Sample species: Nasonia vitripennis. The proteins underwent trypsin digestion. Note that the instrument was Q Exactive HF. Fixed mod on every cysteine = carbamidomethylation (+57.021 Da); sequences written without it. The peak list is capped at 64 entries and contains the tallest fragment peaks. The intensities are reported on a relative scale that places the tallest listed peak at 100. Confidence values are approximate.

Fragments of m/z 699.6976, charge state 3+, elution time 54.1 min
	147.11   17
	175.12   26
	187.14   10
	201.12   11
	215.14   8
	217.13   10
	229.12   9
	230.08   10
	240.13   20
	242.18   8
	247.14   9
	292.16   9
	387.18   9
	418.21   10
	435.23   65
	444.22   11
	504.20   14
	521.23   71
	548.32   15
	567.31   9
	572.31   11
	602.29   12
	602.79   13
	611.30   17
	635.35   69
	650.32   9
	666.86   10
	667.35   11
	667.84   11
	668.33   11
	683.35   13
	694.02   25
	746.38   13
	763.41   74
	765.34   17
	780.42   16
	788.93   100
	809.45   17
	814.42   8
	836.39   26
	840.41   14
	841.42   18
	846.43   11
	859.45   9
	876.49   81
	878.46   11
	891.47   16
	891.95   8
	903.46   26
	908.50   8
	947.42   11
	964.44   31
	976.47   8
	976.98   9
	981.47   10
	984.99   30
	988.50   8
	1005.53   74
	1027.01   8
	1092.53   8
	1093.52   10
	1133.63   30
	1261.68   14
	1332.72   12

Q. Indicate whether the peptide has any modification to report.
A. No reportable modification.

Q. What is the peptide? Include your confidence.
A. KYNDPFAQKELQSLPYR
Match probability: 99%
Close rivals: none close

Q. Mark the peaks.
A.
175.12	y1
435.23	y3
548.32	y4
635.35	y5
763.41	y6
876.49	y7
1005.53	y8
1133.63	y9
567.31	y9(2+)
1261.68	y10
1332.72	y11
666.86	y11(2+)
788.93	y13(2+)
846.43	y14(2+)
903.46	y15(2+)
984.99	y16(2+)
292.16	b2
521.23	b4
765.34	b6
836.39	b7
964.44	b8
1092.53	b9
611.30	b10(2+)
667.84	b11(2+)
418.21	y3-NH3
746.38	y6-NH3
859.45	y7-NH3
988.50	y8-NH3
780.42	y13-NH3(2+)
976.47	y16-NH3(2+)
504.20	b4-NH3
947.42	b8-NH3
602.29	b10-H2O(2+)
602.79	b10-NH3(2+)
694.02	precursor-NH3(3+)
201.12	int SL
230.08	int ND
572.31	int PFAQK
668.33	b11(2+) 13C

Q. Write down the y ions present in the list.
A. y1, y3, y4, y5, y6, y7, y8, y9, y10, y11, y13, y14, y15 and y16.

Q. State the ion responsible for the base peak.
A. The peak at m/z 788.93 is the ion y13(2+), which here means the last 13 residues (PFAQKELQSLPYR), charge 2+.